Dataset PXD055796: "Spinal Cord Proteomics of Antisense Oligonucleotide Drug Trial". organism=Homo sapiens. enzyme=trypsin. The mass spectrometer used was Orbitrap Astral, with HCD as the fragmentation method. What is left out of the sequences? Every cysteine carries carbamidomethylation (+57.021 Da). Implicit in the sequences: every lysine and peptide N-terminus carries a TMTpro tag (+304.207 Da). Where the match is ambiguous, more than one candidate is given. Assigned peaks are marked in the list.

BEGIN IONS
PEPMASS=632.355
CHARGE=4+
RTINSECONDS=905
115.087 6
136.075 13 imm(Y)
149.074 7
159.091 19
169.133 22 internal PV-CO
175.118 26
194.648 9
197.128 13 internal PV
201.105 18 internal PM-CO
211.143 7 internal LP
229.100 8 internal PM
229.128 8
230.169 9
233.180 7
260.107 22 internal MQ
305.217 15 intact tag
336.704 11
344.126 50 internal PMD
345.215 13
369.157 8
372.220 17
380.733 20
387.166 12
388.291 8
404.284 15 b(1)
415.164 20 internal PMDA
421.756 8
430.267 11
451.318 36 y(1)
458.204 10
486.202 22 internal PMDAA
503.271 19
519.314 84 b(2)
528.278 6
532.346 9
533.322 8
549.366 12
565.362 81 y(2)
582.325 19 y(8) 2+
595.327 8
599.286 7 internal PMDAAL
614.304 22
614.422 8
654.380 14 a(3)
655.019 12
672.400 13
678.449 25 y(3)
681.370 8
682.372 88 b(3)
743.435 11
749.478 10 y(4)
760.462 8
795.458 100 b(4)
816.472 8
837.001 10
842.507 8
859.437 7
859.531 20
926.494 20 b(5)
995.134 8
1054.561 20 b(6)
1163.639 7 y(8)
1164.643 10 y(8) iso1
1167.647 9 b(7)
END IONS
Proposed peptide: VDYIMQLPVPMDAALNK 0.99
Modifications: only the fixed ones
Elemental formula: C102[13C]14H190N22[15N]4O31S2
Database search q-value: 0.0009
Order taken from the database: P8-V9, P10-A13